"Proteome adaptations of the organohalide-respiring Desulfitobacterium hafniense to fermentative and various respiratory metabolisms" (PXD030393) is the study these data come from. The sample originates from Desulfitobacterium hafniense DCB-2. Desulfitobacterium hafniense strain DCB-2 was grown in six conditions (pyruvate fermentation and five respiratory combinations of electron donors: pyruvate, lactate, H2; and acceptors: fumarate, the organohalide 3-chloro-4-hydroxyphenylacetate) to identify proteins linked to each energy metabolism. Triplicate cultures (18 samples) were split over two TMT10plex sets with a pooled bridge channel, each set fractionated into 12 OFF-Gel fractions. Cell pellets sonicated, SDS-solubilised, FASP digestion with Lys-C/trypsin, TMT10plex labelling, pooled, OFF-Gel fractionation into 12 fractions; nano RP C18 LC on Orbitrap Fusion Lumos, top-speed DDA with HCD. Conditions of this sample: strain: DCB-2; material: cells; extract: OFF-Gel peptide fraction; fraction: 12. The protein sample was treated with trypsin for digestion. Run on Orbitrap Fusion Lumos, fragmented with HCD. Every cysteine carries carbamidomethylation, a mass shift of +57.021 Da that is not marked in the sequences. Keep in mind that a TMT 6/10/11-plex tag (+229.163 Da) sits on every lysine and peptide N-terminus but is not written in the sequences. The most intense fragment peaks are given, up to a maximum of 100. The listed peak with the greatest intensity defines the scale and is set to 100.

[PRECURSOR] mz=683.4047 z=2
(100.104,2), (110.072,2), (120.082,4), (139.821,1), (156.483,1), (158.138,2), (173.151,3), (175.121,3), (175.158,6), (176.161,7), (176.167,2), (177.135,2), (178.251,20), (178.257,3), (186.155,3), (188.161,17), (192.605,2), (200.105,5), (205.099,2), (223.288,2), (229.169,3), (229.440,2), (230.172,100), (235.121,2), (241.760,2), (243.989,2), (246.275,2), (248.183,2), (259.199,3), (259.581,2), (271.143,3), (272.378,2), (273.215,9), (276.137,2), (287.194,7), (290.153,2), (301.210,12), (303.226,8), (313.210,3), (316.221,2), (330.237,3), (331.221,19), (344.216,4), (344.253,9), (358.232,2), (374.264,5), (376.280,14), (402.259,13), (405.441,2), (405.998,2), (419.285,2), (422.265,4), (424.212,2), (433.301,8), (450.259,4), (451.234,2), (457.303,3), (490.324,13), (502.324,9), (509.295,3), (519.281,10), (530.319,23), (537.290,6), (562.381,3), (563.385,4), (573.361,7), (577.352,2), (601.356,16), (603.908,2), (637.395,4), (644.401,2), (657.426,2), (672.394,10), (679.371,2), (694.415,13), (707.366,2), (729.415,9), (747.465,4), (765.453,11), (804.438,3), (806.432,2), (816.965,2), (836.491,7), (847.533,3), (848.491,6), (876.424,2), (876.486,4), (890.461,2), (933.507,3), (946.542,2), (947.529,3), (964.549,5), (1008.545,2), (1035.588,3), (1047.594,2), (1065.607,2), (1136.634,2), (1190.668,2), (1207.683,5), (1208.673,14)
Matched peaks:
120.082,imm F
200.105,int(AAG)
230.172,whole tag
271.143,int(AQA)
276.137,int(AGF)
303.226,a1+
331.221,b1+
374.264,a2+
376.280,y1+
402.259,b2+
433.301,y2+
490.324,y3+
502.324,a3+
530.319,b3+
573.361,a4+
601.356,b4+
637.395,y4+
644.401,a5+
672.394,b5+
694.415,y5+
729.415,b6+
765.453,y6+
836.491,y7+
848.491,a7+
876.486,b7+
933.507,b8+
947.529,y8-NH3+
964.549,y8+
1035.588,y9+
Top hit: TAQAAGFGGK
Certainty: 0.99
Modified residues: only the fixed ones; Molecular formula: C55[13C]8H102N14[15N]2O17; Mass error: +9.5 ppm; Cleavages seen: 9 of 9; Protein match: Urocanate reductase (Dhaf_1658, B8FPP0); Species: Desulfitobacterium hafniense; Observed mass: 1364.795 Da; Cleavage: one end was not made by the enzyme; Order taken from the database: none